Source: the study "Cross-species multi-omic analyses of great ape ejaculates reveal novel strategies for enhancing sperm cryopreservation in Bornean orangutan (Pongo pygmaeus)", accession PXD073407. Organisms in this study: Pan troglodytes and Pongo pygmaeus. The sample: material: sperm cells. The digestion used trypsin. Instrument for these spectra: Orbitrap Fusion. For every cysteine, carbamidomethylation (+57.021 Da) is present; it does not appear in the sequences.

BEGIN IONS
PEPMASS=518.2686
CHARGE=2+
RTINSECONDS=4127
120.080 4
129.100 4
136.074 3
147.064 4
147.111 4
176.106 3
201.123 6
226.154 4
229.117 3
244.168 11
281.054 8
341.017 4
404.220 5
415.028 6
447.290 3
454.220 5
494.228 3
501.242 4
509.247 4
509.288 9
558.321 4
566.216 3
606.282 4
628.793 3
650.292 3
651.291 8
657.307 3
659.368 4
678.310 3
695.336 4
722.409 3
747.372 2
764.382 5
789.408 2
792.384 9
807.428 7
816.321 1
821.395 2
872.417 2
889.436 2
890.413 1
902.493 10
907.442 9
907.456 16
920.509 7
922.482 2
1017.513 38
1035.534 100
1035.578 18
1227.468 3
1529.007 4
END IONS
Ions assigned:
* 147.111 = y1
* 244.168 = y2
* 807.428 = y7
* 404.220 = y7(2+)
* 920.509 = y8
* 229.117 = b2
* 566.216 = b5
* 792.384 = b7
* 889.436 = b8
* 226.154 = y2-18
* 606.282 = y5-17
* 789.408 = y7-18
* 902.493 = y8-18
* 201.123 = a2
Sequence: DILADLIPK with a calcium ion in place of two protons (+37.947 Da); the site is not settled (0.90)